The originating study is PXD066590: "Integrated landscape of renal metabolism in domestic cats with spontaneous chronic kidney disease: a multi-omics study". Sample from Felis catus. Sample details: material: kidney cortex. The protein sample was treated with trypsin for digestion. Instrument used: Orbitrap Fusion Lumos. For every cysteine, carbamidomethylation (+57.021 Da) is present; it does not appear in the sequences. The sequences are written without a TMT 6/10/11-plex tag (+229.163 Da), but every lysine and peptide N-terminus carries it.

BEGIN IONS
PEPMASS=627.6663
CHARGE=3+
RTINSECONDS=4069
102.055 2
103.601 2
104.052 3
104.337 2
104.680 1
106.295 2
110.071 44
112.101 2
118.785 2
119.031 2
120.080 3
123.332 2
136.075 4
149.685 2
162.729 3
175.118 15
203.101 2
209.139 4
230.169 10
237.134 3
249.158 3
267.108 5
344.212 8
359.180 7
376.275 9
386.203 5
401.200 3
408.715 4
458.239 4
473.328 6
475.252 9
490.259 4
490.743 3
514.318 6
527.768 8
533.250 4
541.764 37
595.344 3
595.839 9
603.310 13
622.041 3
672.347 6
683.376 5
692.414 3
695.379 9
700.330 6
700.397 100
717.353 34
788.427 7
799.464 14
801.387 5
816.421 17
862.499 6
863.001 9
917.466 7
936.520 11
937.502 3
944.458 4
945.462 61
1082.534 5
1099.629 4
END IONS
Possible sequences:
1. NMQNVEHVPLSLDR - 0.99
Chemical formula: C77[13C]4H134N23[15N]O25S; Calculated monoisotopic mass: 1879.9777 Da; Explained intensity: 74%; Source protein: Proteasome subunit beta (PSMB1, A0ABI7YW52); Position in protein: 185-198; Species: Felis catus; Measured neutral mass: 1879.977 Da
What each peak is:
102.055 → immonium E
104.052 → immonium M
110.071 → immonium H
175.118 → y1
209.139 → int HV-CO
230.169 → tag ion
237.134 → int HV
267.108 → int EH
344.212 → b1
386.203 → y3-NH3
475.252 → b2
490.259 → y4
533.250 → b7-NH3^2
541.764 → b7^2
603.310 → b3
683.376 → y6-NH3
700.330 → b4-NH3
700.397 → y6
717.353 → b4
788.427 → a5
799.464 → y7
816.421 → b5
917.466 → a6
936.520 → y8
945.462 → b6